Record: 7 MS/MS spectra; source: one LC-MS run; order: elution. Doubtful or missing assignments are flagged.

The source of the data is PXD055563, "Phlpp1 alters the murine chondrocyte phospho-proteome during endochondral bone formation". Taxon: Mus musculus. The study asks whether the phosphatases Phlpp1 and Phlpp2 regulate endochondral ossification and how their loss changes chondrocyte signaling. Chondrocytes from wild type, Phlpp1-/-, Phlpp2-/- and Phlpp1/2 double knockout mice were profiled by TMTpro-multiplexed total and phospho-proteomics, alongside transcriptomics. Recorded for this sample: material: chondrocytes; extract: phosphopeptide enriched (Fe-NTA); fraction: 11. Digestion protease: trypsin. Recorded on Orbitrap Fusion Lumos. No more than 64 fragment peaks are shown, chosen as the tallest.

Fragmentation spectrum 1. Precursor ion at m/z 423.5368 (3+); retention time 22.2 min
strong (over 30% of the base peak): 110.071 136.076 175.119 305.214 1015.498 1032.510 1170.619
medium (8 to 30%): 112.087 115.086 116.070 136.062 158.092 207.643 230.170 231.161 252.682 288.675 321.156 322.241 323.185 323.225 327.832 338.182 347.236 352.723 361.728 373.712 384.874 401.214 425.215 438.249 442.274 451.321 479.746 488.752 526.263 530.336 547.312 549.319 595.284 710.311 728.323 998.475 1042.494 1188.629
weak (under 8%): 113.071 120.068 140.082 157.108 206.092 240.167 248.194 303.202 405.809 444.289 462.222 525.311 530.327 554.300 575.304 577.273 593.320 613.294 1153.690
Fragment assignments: 175.12 is y1, 338.18 is y2, 425.22 is y3, 526.26 is y4, 231.16 is b1^2, 288.68 is b2^2, 157.11 is y1-H2O, 158.09 is y1-NH3, 321.16 is y2-NH3, 595.28 is y5-H3PO4, 710.31 is y6-H3PO4, 323.19 is b3-H3PO4^2, 373.71 is b4-H3PO4^2, 112.09 is R-NH3 immonium, 136.08 is Y immonium, 305.21 is intact tag
Proposed peptide: (tmtpro)-RDS(ph)TSYR
Match probability: 99%
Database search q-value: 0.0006; Protein's organism: Mus musculus; Observed mass: 1267.589 Da

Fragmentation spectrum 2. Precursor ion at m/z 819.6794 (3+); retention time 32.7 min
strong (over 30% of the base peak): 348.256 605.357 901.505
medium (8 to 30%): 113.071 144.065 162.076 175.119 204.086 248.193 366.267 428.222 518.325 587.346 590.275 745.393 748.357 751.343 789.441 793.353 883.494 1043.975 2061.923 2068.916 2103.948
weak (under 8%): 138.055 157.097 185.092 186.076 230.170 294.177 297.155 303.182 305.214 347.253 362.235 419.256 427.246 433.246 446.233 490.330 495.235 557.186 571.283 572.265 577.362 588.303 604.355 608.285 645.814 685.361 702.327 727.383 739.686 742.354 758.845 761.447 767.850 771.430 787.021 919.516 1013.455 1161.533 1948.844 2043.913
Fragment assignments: 175.12 is y1, 428.22 is b5^2, 727.38 is y6-H3PO4, 588.30 is b9-H3PO4^2, 645.81 is b10-H3PO4^2, 767.85 is b12-H3PO4^2, 348.26 is a1, 787.02 is parent-H3PO4^3, 305.21 is intact tag
Proposed peptide: (tmtpro)-AS(ph)VRGSSEDDEDTRT(ph)PDR
Match probability: 45%
Lower-ranked matches: (tmtpro)-ASVRGS(ph)SEDDEDTRT(ph)PDR 15%; (tmtpro)-ASVRGSS(ph)EDDEDTRT(ph)PDR 10%; (tmtpro)-AS(ph)VRGSSEDDEDT(ph)RTPDR 10%
Localization is not certain.
Observed mass: 2456.016 Da

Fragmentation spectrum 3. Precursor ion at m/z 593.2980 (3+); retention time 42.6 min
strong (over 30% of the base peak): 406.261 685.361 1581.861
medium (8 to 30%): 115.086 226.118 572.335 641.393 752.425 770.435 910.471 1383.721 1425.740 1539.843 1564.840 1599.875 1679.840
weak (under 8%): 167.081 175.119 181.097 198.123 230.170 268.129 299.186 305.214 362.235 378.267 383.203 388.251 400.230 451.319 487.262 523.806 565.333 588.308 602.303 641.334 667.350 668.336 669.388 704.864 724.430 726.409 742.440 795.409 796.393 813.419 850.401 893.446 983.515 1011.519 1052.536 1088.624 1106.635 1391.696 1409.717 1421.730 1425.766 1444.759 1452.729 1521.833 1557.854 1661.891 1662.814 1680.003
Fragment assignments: 175.12 is y1, 400.23 is y3, 487.26 is y4, 588.31 is y5, 685.36 is y6, 813.42 is y7, 910.47 is y8, 1011.52 is y9, 406.26 is b1, 383.20 is y3-NH3, 667.35 is y6-H2O, 668.34 is y6-NH3, 795.41 is y7-H2O, 796.39 is y7-NH3, 893.45 is y8-NH3, 572.34 is b3-H3PO4, 669.39 is b4-H3PO4, 770.44 is b5-H3PO4, 850.40 is b5-H2O, 378.27 is a1, 198.12 is int. PQ-CO, 226.12 is int. PQ, 305.21 is intact tag
Proposed peptide: (tmtpro)-TPS(ph)PTPQPTSPQR
Match probability: 99%
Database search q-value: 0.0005; Protein's organism: Mus musculus; Observed mass: 1776.872 Da

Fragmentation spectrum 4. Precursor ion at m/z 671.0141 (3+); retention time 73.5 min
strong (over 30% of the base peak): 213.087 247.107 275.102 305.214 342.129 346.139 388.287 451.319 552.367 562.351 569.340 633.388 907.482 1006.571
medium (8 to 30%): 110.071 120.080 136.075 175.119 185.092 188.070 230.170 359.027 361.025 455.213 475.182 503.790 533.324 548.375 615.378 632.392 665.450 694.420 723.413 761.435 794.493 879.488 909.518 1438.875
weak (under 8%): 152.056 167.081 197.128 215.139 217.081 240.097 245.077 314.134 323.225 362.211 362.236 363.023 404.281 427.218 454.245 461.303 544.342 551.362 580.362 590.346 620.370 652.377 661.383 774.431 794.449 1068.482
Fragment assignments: 451.32 is y1, 552.37 is y2, 665.45 is y3, 794.49 is y4, 909.52 is y5, 1006.57 is y6, 503.79 is y6^2, 1438.88 is y7, 275.10 is b2-H3PO4, 346.14 is b3-H3PO4, 475.18 is b4-H3PO4, 907.48 is b5-H3PO4, 454.25 is b5-H3PO4^2, 342.13 is int. PDE, 455.21 is int. PDEI, 615.38 is int. AEK(tmtpro)-H2O, 633.39 is int. AEK(tmtpro), 774.43 is int. EK(tmtpro)PD, 136.08 is Y immonium, 305.21 is intact tag
Proposed peptide: (ac)-S(ph)YAEK(tmtpro)PDEITK(tmtpro)
Match probability: 99%
Protein's organism: Mus musculus; Observed mass: 2010.020 Da

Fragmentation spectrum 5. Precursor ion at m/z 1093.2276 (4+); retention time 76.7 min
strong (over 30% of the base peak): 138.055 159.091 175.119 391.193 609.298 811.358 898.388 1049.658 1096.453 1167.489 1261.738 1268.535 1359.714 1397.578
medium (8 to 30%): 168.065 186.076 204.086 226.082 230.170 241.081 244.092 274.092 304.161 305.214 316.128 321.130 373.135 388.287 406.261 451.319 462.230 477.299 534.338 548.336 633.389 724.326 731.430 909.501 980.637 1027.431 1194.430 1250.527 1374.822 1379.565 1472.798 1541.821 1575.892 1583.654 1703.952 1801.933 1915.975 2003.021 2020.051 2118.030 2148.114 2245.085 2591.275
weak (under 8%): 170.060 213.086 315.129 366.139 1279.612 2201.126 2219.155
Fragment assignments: 175.12 is y1, 304.16 is y2, 391.19 is y3, 462.23 is y4, 609.30 is y5, 724.33 is y6, 811.36 is y7, 898.39 is y8, 1027.43 is y9, 1194.43 is y10, 406.26 is b1, 477.30 is b2, 548.34 is b3, 980.64 is b4, 1359.71 is b7, 1472.80 is b8, 1801.93 is b11, 1915.98 is b12, 2003.02 is b13, 2118.03 is b14, 1096.45 is y10-H3PO4, 1167.49 is y11-H3PO4, 1268.54 is y12-H3PO4, 1397.58 is y13-H3PO4, 1583.65 is y14-H3PO4, 1049.66 is b5-H3PO4, 1261.74 is b7-H3PO4, 1374.82 is b8-H3PO4, 1541.82 is b9-H2O, 731.43 is b9-H3PO4^2, 1575.89 is b10-H3PO4, 1703.95 is b11-H3PO4, 909.50 is b12-H3PO4^2, 2020.05 is b14-H3PO4, 2148.11 is b15-H3PO4, 2219.16 is b16-H3PO4, 2591.28 is b19-H3PO4, 213.09 is int. PD, 244.09 is int. DQ, 315.13 is int. DQA, 316.13 is int. EW, 373.14 is int. NEE, 159.09 is W immonium, 305.21 is intact tag
Proposed peptide: (tmtpro)-TAAK(tmtpro)S(ph)PDLSNQNSDQANEEWETAS(ph)ESSDFASER
Match probability: 99%
Protein's organism: Mus musculus; Observed mass: 4368.881 Da

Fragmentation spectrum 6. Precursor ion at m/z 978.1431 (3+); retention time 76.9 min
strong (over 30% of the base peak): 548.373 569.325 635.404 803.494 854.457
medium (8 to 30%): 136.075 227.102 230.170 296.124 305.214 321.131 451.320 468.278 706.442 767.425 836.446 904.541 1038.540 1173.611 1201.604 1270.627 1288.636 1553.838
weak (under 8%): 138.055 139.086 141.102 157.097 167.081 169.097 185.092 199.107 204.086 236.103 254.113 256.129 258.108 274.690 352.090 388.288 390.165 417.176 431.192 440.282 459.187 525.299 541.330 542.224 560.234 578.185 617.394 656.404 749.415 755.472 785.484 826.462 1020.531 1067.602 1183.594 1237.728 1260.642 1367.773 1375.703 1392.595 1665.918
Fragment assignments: 451.32 is y1, 548.37 is y2, 274.69 is y2^2, 635.40 is y3, 706.44 is y4, 803.49 is y5, 904.54 is y6, 1067.60 is y7, 468.28 is b1, 569.33 is b2, 767.43 is b4, 854.46 is b5, 1038.54 is b7, 1201.60 is b8, 1288.64 is b9, 617.39 is y3-H2O, 785.48 is y5-H2O, 525.30 is y7-H2O^2, 749.42 is b4-H2O, 836.45 is b5-H2O, 1020.53 is b7-H2O, 1183.59 is b8-H2O, 1270.63 is b9-H2O, 440.28 is a1, 541.33 is a2, 826.46 is a5, 1173.61 is a8, 1260.64 is a9, 141.10 is int. PA-CO, 157.10 is int. SP-CO, 167.08 is int. SP-H2O, 169.10 is int. PA, 185.09 is int. SP, 199.11 is int. TP, 227.10 is int. PE, 256.13 is int. PAS, 352.09 is int. PSS(ph), 390.17 is int. PEY, 578.19 is int. PSS(ph)PE, 136.08 is Y immonium, 305.21 is intact tag
Proposed peptide: (tmtpro)-YTPTSPSYSPSS(ph)PEYTPASPK(tmtpro)
Match probability: 80%
Lower-ranked matches: (tmtpro)-YTPTSPSYSPS(ph)SPEYTPASPK(tmtpro) 15%
Localization is not certain.
Protein's organism: Mus musculus; Observed mass: 2931.407 Da

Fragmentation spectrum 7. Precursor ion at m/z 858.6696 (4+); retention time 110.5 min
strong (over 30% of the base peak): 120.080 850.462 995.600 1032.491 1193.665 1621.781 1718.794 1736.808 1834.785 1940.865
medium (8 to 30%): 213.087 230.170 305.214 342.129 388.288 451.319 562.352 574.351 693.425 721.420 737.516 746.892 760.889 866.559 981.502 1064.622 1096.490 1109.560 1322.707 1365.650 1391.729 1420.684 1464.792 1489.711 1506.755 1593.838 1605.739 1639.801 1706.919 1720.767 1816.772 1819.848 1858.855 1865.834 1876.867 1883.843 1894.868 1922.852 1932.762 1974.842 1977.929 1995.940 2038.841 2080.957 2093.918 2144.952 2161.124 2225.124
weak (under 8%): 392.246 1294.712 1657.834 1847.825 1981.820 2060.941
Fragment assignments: 1096.49 is y9, 1657.83 is y11, 2225.12 is y16, 392.25 is b1, 1032.49 is y9-CH4SO, 1464.79 is y10-CH4SO, 1593.84 is y11-CH4SO, 1639.80 is y11-H2O, 1706.92 is y12-CH4SO, 2161.12 is y16-CH4SO, 574.35 is b3-H3PO4, 721.42 is b4-H3PO4, 850.46 is b5-H3PO4, 981.50 is b6-H3PO4, 1109.56 is b7-H3PO4, 1365.65 is b18-H2O^2, 342.13 is int. PDE, 120.08 is F immonium, 305.21 is intact tag
Proposed peptide: (tmtpro)-SLS(ph)FEMQPDELLEK(tmtpro)PMSPM(ox)QYAR
Match probability: 55%
Lower-ranked matches: (tmtpro)-SLS(ph)FEMQPDELLEK(tmtpro)PM(ox)SPMQYAR 30%
Localization is not certain.
Protein's organism: Mus musculus; Observed mass: 3430.649 Da